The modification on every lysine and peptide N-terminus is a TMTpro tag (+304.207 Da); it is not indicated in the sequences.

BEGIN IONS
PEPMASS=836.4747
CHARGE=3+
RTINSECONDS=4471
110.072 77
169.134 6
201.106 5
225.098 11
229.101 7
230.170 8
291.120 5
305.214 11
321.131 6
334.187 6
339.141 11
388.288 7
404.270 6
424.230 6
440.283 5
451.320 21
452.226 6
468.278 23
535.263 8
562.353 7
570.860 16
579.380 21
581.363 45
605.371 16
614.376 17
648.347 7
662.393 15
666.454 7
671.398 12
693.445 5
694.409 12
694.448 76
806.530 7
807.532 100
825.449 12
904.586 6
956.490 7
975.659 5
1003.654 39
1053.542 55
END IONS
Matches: {"YLILPVHSNIPMMDQK": 0.99}
Elemental formula: C102[13C]14H189N23[15N]4O29S2
Precursor mass error: +3.4 ppm
Explained intensity: 93%
Bond coverage: 15 of 15
Peak identities: Imm-H at 110.072, int(PM-28) at 201.106, int(HS) at 225.098, int(PM) at 229.101, tag ion at 305.214, int(HSN-18) at 321.131, int(PVH) at 334.187, int(HSN) at 339.141, a1 at 440.283, y1 at 451.320, int(HSNI) at 452.226, b1 at 468.278, int(PVHSN) at 535.263, y2-17 at 562.353, b7^2+ at 570.860, y2 at 579.380, b2 at 581.363, b8-18^2+ at 605.371, b8^2+ at 614.376, int(PVHSNI) at 648.347, b9-18^2+ at 662.393, a3 at 666.454, b9^2+ at 671.398, y3 at 694.409, b3 at 694.448, b4 at 807.532, y4 at 825.449, b5 at 904.586, y5 at 956.490, a6 at 975.659, b6 at 1003.654, y6 at 1053.542

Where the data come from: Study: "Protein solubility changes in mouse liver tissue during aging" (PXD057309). Species: Mus musculus. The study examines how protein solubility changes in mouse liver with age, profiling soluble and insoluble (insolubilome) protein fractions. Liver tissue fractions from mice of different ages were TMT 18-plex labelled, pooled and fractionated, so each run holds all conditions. Liver fractions run on short gels, in-gel trypsin digestion, TMT 18-plex labelling, pooled, basic pH reverse-phase offline fractionation, nano C18 acidic LC-MS/MS (90 min) in data-dependent HCD mode. Sample conditions: run type: fraction series; material: liver; fraction: 15. The proteins were cleaved with trypsin. Acquisition details: instrument Orbitrap Exploris 480, fragmentation HCD.